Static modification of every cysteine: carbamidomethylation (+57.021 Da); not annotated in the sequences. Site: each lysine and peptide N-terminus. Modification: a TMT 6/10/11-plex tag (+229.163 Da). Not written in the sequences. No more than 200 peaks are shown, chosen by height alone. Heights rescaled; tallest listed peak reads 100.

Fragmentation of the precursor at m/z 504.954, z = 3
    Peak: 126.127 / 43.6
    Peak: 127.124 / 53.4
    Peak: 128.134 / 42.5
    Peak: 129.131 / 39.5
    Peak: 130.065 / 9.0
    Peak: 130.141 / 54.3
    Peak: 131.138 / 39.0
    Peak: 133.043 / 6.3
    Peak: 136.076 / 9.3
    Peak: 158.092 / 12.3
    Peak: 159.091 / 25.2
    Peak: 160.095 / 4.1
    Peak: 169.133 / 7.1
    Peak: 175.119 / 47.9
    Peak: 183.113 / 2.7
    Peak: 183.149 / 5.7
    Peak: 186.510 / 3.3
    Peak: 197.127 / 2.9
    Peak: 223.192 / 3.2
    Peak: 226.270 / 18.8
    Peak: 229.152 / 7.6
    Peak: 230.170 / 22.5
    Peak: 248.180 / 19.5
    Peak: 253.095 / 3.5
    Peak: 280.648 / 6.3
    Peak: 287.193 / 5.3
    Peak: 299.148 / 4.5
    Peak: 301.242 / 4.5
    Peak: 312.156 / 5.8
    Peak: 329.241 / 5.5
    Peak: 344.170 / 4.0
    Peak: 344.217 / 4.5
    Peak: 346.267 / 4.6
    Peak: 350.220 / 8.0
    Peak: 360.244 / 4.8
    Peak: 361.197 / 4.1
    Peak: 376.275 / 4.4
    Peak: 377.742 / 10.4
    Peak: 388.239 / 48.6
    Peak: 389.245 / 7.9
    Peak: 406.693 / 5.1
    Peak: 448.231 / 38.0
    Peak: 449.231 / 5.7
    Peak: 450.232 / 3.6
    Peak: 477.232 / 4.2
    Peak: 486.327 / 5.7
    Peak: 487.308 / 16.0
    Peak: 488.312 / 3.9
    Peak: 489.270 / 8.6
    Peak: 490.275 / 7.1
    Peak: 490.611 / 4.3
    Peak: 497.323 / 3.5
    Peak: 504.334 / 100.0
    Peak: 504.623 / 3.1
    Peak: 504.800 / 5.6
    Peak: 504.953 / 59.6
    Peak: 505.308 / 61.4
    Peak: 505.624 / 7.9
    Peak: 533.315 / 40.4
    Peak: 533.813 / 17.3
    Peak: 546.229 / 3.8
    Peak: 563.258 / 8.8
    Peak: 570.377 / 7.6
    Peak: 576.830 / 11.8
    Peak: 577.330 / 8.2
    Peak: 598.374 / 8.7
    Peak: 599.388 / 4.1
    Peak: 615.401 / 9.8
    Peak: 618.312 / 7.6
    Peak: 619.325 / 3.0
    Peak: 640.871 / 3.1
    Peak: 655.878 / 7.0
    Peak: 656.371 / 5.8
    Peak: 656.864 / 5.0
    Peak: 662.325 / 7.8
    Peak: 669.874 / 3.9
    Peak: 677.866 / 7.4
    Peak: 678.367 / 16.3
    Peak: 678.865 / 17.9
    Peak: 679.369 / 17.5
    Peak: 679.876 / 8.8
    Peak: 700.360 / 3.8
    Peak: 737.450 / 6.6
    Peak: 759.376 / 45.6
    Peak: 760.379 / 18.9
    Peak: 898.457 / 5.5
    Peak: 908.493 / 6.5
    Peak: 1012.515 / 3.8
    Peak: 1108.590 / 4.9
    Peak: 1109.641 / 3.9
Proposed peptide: GTPLRPVDSWR - secure
Modifications: only the fixed ones | Formula: C65[13C]4H110N19[15N]O18 | Bonds covered: 9 of 10 | From protein: [F-actin]-monooxygenase MICAL2 (MICAL2, O94851) | Residues: 623-633 | Protein's organism: Homo sapiens | Measured neutral mass: 1511.840 Da | Residues whose order the peaks leave open: P3-L4
Identified fragments: 126.127 = reporter ion | 127.124 = reporter ion | 128.134 = reporter ion | 129.131 = reporter ion | 130.141 = reporter ion | 131.138 = reporter ion | 158.092 = y1-NH3 | 159.091 = immonium W | 160.095 = immonium W 13C | 169.133 = int PV-CO | 175.119 = y1 | 197.127 = int PV | 230.170 = intact tag | 287.193 = b1 | 312.156 = int PVD | 344.170 = y2-NH3 | 360.244 = a2 | 361.197 = y2 | 377.742 = b5++ | 388.239 = b2 | 389.245 = b2 13C | 448.231 = y3 | 449.231 = y3 13C | 450.232 = y3 13C2 | 504.953 = parent+++ | 533.315 = b8++ | 533.813 = b8++ 13C | 546.229 = y4-NH3 | 563.258 = y4 | 570.377 = a4 | 576.830 = b9++ | 577.330 = b9++ 13C | 598.374 = b4 | 662.325 = y5 | 669.874 = b10++ | 737.450 = b5-NH3 | 759.376 = y6 | 760.379 = y6 13C | 898.457 = y7-NH3 | 1108.590 = y9-NH3

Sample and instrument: Sample organism: Homo sapiens. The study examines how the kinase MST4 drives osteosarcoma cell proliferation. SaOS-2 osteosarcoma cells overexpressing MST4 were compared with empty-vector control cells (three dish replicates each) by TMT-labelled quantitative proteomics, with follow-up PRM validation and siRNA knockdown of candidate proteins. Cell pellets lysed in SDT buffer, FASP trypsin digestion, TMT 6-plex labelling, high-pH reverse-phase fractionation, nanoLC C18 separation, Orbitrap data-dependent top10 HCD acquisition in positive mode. Proteins were cut into peptides with trypsin. Fragmentation was carried out by HCD, with Orbitrap Fusion as the instrument.